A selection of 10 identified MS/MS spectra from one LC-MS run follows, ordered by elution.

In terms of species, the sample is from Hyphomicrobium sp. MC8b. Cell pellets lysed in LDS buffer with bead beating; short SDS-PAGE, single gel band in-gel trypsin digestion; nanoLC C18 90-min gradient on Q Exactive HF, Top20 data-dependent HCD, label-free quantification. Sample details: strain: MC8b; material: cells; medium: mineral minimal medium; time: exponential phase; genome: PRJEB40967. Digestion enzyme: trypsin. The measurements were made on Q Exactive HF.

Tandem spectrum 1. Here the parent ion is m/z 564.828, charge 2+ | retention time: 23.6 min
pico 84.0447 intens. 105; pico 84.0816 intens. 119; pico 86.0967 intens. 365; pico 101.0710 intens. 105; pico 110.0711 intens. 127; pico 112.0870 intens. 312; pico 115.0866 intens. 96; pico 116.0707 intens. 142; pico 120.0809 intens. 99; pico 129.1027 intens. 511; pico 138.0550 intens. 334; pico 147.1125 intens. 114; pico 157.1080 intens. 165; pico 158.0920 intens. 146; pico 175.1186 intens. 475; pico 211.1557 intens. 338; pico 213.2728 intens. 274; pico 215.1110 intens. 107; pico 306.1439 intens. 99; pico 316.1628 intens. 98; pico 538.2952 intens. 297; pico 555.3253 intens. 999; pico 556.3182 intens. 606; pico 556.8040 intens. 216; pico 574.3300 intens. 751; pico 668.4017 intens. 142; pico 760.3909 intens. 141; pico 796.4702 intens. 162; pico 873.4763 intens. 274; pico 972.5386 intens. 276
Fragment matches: b5 (555.33) | y5 (574.33) | precursor-NH3(2+) (556.32) | y1 (175.12) | immonium L/I (86.10) | immonium R-NH3 (112.09) | b5-NH3 (538.30) | y9 (972.54) | y8 (873.48) | y1-H2O (157.11) | b7 (796.47) | y1-NH3 (158.09) | b6 (668.40) | y7 (760.39) | y2-NH3 (215.11) | immonium Q-NH3 (84.04) | immonium Q (101.07) | y3-NH3 (316.16)
Call: RVLADIQTGR - secure
Modifications: none
Molecular formula: C47H85N17O15
Matched intensity: 69%

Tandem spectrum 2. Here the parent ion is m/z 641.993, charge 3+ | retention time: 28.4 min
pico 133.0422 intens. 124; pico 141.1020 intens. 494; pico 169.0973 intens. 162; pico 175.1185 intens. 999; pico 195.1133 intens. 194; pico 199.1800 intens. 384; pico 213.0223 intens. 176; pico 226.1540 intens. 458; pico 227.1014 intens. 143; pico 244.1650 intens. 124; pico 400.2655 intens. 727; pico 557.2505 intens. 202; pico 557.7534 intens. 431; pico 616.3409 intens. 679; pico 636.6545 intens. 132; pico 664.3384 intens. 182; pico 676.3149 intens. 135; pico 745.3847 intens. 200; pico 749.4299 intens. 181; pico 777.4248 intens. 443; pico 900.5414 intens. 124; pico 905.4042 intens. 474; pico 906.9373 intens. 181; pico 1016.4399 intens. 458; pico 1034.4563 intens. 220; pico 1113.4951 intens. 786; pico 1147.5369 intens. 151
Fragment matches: y1 (175.12) | y3 (400.27) | y5 (616.34) | y7 (905.40) | y8-H2O (1016.44) | internal PK (226.15) | b8 (777.42) | a2 (199.18) | y8 (1034.46) | y6 (745.38) | b7 (664.34) | a8 (749.43) | y9 (1147.54) | internal EP (227.10) | immonium C(cam) (133.04)
Call: IIADHGGIIEC(+57.02)ESEPKR - secure
Modifications: carbamidomethylation on C11
Molecular formula: C81H134N24O28S
Matched intensity: 65%

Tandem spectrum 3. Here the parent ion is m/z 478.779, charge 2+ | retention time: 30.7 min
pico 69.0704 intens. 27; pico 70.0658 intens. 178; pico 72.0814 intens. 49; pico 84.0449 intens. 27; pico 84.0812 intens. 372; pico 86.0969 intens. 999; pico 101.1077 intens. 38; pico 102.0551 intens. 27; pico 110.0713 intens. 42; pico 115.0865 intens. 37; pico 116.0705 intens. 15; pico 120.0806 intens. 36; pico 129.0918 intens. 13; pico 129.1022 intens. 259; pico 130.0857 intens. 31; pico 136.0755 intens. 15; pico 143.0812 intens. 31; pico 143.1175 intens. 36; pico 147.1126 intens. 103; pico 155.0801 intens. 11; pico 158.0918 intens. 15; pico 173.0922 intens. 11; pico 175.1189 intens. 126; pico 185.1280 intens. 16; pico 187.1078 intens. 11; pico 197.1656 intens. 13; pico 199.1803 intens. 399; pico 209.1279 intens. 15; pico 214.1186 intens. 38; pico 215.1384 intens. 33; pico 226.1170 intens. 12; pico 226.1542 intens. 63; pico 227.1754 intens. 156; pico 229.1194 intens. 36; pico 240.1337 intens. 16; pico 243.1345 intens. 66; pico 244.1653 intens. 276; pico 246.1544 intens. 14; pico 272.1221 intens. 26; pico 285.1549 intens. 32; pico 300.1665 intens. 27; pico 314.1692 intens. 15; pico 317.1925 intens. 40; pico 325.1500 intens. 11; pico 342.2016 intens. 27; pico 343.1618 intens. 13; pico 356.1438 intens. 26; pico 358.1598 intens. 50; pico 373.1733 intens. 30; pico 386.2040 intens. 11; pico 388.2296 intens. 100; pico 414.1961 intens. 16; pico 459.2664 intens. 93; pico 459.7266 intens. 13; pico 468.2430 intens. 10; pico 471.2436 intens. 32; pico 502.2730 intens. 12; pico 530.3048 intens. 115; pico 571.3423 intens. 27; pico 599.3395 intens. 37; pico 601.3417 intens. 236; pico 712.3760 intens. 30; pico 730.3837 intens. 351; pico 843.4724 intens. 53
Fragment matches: immonium L/I (86.10) | a2 (199.18) | y8 (730.38) | y7 (601.34) | b2 (227.18) | y1 (175.12) | y6 (530.30) | y4 (388.23) | y5 (459.27) | internal LE (243.13) | y9 (843.47) | y3 (317.19) | internal AAA (214.12) | internal AA-CO (115.09) | internal LE-CO (215.14) | internal AAAA (285.15) | internal AA (143.08) | y8-H2O (712.38) | y3-NH3 (300.17) | immonium E (102.06) | immonium E-H2O (84.04) | internal EAA (272.12) | internal LEA (314.17) | y1-NH3 (158.09) | y2 (246.15) | internal EAAA (343.16)
Call: ILEAAAAAAR - secure
Modifications: none
Molecular formula: C41H73N13O13
Matched intensity: 61%

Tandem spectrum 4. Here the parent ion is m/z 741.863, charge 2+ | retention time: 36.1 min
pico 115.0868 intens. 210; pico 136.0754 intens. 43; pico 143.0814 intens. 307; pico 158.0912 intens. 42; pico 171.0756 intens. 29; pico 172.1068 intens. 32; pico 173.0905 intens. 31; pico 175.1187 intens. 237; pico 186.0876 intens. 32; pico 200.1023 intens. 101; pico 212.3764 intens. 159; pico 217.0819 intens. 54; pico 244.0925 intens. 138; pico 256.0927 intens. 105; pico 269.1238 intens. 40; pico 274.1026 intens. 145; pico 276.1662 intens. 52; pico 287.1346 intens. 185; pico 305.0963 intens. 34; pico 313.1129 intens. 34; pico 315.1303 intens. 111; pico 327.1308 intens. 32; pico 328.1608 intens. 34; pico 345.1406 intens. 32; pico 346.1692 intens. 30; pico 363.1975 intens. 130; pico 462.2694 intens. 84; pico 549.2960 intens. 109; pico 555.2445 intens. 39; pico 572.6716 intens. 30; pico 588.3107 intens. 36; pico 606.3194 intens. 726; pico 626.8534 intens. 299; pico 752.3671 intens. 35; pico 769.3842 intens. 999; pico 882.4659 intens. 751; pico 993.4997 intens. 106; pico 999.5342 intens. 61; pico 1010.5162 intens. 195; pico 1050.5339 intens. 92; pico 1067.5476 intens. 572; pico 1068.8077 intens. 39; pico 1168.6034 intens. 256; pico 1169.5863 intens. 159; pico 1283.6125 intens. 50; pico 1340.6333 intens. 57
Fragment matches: y7 (769.38) | y8 (882.47) | y6 (606.32) | y10 (1067.55) | b2 (143.08) | y11 (1168.60) | y1 (175.12) | a2 (115.09) | y9 (1010.52) | a4 (287.13) | internal GDT (274.10) | internal AGD (244.09) | y3 (363.20) | b4 (315.13) | y5 (549.30) | y9-NH3 (993.50) | internal GDT-H2O (256.09) | b3 (200.10) | y4 (462.27) | y13 (1340.63) | internal DT (217.08) | y2 (276.17) | y12 (1283.61) | immonium Y (136.08) | y1-NH3 (158.09) | y6-H2O (588.31) | internal GQ (186.09) | a3 (172.11) | internal AGDT (345.14) | y3-NH3 (346.17)
Call: AAGDTGQLYGSVSTR - secure
Modifications: none
Molecular formula: C61H99N19O24
Matched intensity: 84%

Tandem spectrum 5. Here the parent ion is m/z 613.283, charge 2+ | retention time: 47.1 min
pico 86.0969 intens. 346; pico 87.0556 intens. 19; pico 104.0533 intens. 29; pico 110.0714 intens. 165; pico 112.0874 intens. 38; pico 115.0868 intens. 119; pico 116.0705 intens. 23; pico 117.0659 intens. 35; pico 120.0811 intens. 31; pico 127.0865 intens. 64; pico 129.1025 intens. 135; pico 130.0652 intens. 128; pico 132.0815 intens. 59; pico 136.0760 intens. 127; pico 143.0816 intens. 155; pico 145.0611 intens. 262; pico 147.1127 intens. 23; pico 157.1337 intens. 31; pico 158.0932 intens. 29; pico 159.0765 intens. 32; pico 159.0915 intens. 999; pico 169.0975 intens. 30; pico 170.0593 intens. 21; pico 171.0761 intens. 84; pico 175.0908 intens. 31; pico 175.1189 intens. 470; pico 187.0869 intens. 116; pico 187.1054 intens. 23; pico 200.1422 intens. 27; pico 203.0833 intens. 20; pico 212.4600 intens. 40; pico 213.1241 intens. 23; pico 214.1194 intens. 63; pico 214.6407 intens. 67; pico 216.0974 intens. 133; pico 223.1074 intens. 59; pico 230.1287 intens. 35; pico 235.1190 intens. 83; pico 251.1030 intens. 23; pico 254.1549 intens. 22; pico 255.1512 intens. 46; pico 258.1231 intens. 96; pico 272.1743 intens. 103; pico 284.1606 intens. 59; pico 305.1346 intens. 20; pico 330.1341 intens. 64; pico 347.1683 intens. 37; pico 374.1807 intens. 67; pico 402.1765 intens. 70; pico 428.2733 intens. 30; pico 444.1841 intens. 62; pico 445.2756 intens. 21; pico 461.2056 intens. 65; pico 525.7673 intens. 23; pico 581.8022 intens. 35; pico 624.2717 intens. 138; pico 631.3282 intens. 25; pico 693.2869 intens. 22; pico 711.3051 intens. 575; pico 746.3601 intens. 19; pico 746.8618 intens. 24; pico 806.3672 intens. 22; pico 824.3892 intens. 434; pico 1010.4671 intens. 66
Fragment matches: immonium W (159.09) | y6 (711.31) | y1 (175.12) | y7 (824.39) | immonium L/I (86.10) | b2 (145.06) | y5 (624.27) | b3 (216.10) | immonium Y (136.08) | internal AW (258.12) | b4 (402.18) | a4 (374.18) | y8 (1010.47) | y4 (461.21) | y4-NH3 (444.18) | internal SY-CO (223.11) | immonium R-NH3 (112.09) | y3 (347.17) | a2 (117.07) | internal AW-CO (230.13) | y1-NH3 (158.09) | internal SY (251.10) | immonium N (87.06)
Call: SGAWLSYNGDR - secure
Modifications: none
Molecular formula: C53H76N16O18
Matched intensity: 66%

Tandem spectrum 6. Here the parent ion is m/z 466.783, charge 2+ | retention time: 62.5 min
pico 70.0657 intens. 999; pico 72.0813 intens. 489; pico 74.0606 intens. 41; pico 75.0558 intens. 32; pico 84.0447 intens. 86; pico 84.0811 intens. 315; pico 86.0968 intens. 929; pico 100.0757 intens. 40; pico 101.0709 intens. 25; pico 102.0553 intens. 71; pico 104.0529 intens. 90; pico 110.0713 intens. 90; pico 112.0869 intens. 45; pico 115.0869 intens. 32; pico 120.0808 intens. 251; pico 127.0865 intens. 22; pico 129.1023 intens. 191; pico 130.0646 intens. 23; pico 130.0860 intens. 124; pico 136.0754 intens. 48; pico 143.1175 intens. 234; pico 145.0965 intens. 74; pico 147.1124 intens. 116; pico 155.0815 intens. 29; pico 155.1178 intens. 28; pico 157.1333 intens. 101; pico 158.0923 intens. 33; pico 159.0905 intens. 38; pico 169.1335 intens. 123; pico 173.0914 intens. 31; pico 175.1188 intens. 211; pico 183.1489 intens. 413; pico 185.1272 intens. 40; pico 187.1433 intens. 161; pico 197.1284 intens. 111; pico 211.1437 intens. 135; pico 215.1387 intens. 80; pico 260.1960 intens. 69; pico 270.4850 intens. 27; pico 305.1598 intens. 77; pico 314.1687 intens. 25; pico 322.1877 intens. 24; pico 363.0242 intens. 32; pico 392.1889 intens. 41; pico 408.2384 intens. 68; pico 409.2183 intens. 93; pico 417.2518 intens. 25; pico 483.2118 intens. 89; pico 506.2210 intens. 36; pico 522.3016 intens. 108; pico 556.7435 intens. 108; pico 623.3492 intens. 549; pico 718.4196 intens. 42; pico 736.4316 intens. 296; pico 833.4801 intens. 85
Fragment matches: immonium P (70.07) | immonium L/I (86.10) | y5 (623.35) | immonium V (72.08) | internal PL-CO (183.15) | y6 (736.43) | immonium F (120.08) | y1 (175.12) | internal LT-CO (187.14) | internal PL (211.14) | a2 (169.13) | b2 (197.13) | y4 (522.30) | y3 (409.22) | y7 (833.48) | internal LT (215.14) | y2-NH3 (305.16) | y7-H2O(2+) (408.24) | immonium R-NH3 (112.09) | y6-H2O (718.42) | y3-NH3 (392.19) | immonium T (74.06) | y1-NH3 (158.09) | y7(2+) (417.25) | y2 (322.19)
Call: VPLTLSFR - secure
Modifications: none
Molecular formula: C44H73N11O11
Matched intensity: 71%

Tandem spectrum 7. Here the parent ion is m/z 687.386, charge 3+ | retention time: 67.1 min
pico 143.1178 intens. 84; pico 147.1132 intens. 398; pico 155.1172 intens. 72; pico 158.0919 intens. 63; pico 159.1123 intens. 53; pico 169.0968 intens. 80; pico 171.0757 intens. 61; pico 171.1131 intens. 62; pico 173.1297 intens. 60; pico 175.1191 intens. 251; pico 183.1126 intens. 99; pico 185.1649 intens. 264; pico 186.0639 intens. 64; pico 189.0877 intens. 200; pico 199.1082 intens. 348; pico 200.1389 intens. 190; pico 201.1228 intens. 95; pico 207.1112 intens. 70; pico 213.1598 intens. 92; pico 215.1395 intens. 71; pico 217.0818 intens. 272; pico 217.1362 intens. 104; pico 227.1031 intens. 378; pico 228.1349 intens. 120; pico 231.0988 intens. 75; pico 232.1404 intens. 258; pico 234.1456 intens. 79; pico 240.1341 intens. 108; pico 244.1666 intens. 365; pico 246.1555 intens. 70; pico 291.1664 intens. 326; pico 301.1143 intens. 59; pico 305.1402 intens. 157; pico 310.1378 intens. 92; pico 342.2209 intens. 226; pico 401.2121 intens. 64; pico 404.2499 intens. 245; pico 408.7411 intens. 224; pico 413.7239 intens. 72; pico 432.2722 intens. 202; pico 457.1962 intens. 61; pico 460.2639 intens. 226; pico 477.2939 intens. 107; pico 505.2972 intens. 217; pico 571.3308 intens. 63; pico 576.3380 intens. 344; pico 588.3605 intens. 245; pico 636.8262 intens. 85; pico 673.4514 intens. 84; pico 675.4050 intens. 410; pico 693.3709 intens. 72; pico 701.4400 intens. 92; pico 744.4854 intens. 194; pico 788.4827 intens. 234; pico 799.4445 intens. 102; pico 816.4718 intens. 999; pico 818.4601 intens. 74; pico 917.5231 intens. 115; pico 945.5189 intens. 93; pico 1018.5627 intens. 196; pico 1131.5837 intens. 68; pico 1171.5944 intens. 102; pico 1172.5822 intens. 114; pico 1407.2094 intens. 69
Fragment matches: b7 (816.47) | y7 (675.41) | y1 (147.11) | internal PE (227.10) | internal PE-CO (199.11) | y6 (576.34) | y3 (291.17) | internal IV-CO (185.16) | y4 (404.25) | b5 (588.36) | y8 (788.48) | b4 (460.26) | b6-H2O(2+) (342.22) | b7(2+) (408.74) | y5 (505.30) | a4 (432.27) | y10 (1018.56) | y9 (917.52) | b7-NH3 (799.44) | internal IV (213.16) | b6 (701.44) | b11(2+) (636.83) | internal VA-CO (143.12) | a6 (673.45) | y2 (234.15) | internal ET (231.10) | b12(2+) (693.37) | internal TL (215.14) | b5-NH3 (571.33) | internal VA (171.11)
Call: RFGVKLDPETEIVATLGSK - secure
Modifications: none
Molecular formula: C92H154N24O29
Matched intensity: 62%

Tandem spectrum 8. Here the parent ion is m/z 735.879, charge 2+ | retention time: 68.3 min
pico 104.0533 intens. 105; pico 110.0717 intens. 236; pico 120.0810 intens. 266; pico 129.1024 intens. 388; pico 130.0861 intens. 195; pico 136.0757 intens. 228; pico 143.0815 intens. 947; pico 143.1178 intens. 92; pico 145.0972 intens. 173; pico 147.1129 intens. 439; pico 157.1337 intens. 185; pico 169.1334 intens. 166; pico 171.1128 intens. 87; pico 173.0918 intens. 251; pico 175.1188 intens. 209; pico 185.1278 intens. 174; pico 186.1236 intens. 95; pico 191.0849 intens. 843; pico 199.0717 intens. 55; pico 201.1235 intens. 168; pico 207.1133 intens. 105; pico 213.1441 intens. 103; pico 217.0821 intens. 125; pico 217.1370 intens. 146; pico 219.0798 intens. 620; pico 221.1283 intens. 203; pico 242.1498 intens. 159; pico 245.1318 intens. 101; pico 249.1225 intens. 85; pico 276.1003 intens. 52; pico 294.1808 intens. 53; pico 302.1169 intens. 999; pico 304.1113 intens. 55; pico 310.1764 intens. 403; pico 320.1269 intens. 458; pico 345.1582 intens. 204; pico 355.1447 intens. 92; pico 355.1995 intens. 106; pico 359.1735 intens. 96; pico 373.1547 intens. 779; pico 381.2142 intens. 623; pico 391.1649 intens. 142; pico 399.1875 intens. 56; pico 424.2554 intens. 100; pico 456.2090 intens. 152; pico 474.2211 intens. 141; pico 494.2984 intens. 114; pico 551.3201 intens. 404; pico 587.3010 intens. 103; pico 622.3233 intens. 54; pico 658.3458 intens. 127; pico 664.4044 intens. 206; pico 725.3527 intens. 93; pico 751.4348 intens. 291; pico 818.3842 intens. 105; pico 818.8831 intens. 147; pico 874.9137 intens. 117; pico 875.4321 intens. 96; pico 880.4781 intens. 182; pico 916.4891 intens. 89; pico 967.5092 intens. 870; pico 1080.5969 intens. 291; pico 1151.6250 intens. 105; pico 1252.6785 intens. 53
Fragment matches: b3-H2O (302.12) | y9 (967.51) | a2 (191.08) | b4-H2O (373.15) | y3 (381.21) | b2 (219.08) | b3 (320.13) | y1 (147.11) | y5 (551.32) | y2 (310.18) | y1-H2O (129.10) | y10 (1080.60) | y7 (751.43) | internal TA (173.09) | immonium Y (136.08) | y6 (664.40) | y1-NH3 (130.09) | internal AI-CO (157.13) | y8 (880.48) | internal AI (185.13) | internal TA-CO (145.10) | internal IS (201.12) | internal GIA (242.15) | b4 (391.16) | internal SE (217.08) | y4 (494.30) | immonium M (104.05) | y11 (1151.63) | internal LG-CO (143.12) | internal LG (171.11) | internal SE-H2O (199.07) | y12 (1252.68)
Call: SMTAISESLGIAYK - secure
Modifications: none
Molecular formula: C64H107N15O22S
Matched intensity: 68%

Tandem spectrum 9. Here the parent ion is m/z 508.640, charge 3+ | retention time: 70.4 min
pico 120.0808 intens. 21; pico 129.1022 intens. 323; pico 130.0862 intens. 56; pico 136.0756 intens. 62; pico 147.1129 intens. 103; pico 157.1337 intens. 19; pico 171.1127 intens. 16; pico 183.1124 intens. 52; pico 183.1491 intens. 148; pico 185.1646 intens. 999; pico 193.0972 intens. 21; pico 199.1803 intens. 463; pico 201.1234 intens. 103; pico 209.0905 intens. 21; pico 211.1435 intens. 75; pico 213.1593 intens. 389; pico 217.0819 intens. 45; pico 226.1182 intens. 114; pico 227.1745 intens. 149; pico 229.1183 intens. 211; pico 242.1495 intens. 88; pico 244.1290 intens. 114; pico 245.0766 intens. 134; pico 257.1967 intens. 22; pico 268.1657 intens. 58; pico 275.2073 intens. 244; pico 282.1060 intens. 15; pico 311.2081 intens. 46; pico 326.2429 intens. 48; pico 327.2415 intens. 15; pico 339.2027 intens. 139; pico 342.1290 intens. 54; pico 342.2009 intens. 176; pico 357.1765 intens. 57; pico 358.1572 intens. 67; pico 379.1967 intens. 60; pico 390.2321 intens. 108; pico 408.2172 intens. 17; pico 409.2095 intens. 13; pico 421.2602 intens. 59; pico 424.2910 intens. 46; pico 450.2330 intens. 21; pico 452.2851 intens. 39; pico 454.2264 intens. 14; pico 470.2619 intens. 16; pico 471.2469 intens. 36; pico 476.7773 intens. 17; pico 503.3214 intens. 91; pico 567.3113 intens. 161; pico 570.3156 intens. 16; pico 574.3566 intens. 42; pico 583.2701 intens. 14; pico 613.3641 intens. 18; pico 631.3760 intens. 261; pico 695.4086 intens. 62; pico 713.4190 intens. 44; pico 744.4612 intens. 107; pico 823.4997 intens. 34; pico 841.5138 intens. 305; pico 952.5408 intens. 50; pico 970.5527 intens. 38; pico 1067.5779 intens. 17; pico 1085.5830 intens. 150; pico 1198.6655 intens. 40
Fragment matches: a2 (185.16) | internal LL-CO (199.18) | b2 (213.16) | y1-H2O (129.10) | y8 (841.51) | y6 (631.38) | y2 (275.21) | internal LD (229.12) | internal LLD (342.20) | internal PLGALD (567.31) | y10 (1085.58) | internal LL (227.17) | internal PL-CO (183.15) | internal PLGA (339.20) | internal DE (245.08) | internal DK (244.13) | y3 (390.23) | y7 (744.46) | y1 (147.11) | internal LD-CO (201.12) | y4 (503.32) | internal LGA (242.15) | internal PL (211.14) | internal LDE (358.16) | y8(2+) (421.26) | internal PLG (268.17) | internal GALD (357.18) | y1-NH3 (130.09) | internal DEP (342.13) | y9-H2O (952.54) | b3 (326.24) | internal DE-CO (217.08) | y5 (574.36) | y11 (1198.67) | internal PLGAL (452.29) | y9 (970.55) | internal LLDE (471.25) | y8-H2O (823.50) | y2-H2O (257.20) | y6-H2O (613.36) | y10-H2O (1067.58) | y9-H2O(2+) (476.78) | internal LG (171.11)
Call: IVLLDEPLGALDKK - secure
Modifications: none
Molecular formula: C70H122N16O21
Matched intensity: 89%

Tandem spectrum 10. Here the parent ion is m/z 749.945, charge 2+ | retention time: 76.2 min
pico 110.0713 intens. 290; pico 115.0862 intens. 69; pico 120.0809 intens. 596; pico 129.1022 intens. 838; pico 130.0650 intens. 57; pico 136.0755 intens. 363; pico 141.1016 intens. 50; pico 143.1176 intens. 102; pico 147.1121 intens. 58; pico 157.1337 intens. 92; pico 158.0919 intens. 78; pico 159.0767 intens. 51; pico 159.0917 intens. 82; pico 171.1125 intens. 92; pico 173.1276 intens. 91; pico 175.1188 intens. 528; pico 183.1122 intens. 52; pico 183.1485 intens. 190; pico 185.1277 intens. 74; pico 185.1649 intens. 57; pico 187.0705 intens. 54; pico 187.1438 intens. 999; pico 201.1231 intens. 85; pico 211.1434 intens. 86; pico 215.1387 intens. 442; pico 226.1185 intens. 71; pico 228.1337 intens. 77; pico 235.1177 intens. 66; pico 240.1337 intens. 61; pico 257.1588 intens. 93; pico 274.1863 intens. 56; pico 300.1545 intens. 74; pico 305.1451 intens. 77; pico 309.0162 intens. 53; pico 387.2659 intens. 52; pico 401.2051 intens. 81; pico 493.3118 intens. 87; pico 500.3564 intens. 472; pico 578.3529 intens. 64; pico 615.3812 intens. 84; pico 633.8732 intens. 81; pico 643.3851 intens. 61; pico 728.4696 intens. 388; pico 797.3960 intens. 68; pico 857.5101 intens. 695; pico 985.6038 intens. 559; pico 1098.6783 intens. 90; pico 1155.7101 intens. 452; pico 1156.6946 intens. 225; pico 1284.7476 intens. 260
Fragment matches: a2 (187.14) | y7 (857.51) | y8 (985.60) | y1 (175.12) | y4 (500.36) | y10 (1155.71) | b2 (215.14) | y6 (728.47) | y11 (1284.75) | internal GL-CO (143.12) | y2-NH3 (257.16) | internal GL (171.11) | y9 (1098.68) | y8(2+) (493.31) | y5 (615.38) | b4 (401.21) | y11-H2O(2+) (633.87) | y1-NH3 (158.09) | internal LEG (300.15) | y10(2+) (578.35) | y2 (274.19) | internal EG (187.07) | y3 (387.27) | internal EG-CO (159.08)
Call: TLEGLKEIDLLVR - secure
Modifications: none
Molecular formula: C67H119N17O21
Matched intensity: 60%